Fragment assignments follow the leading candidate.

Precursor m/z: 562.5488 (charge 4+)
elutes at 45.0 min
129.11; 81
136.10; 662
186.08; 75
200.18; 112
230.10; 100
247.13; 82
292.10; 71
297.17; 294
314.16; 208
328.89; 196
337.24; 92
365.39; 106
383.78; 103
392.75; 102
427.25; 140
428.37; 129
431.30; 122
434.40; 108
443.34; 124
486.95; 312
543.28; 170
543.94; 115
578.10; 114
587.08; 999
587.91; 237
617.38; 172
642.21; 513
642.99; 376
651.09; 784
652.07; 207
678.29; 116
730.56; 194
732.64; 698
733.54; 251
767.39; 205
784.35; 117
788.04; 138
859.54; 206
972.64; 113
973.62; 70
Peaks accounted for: 431.30: y3 +KRK; 617.38: y5 +GE; 730.56: y6 +L; 859.54: y7 +E; 972.64: y8 +L; 486.95: y8++; 587.08: y10++ +SL; 651.09: y11++ +Q; 434.40: y11+++; 732.64: y12++ +Y; 186.08: b2 +QG; 314.16: b3 +Q; 427.25: b4 +I; 784.35: b7 +DNQ; 129.11: y1-H2O; 297.17: b3-NH3; 767.39: b7-NH3; 543.28: y9++ or y4-NH3; 136.10: immonium Y; 973.62: y8 M+1
Proposed sequence: QGQIDNQYQSLLELGEKRK
Probability correct: 99%
Calculated mass: 2246.1655 Da
Precursor error: +0.3 ppm
Intensity explained: 64%
Backbone bonds with an ion: 11 of 18
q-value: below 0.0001
Protein match: Isoform 2 of Spectrin alpha chain, non-erythrocytic 1 (Sptan1, P16546-2)
Protein positions: 1046-1064
Species: Mus musculus
Measured neutral mass: 2246.166 Da
Order not shown by the fragments: Q1-G2, D5-Q7, S10-L11, G15-E16, K17-K19

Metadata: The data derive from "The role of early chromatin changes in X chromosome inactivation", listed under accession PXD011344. Taxon: Mus musculus. The sample: strain: TX1072 female embryonic stem cell line or derived clone; material: embryonic stem cell nuclear extract; extract: anti-FLAG immunoprecipitation, on-bead digest. Proteins were cut into peptides with trypsin. Spectra from Orbitrap Fusion, fragmentation method HCD. MS2 resolution: low (0.5 m/z tolerance).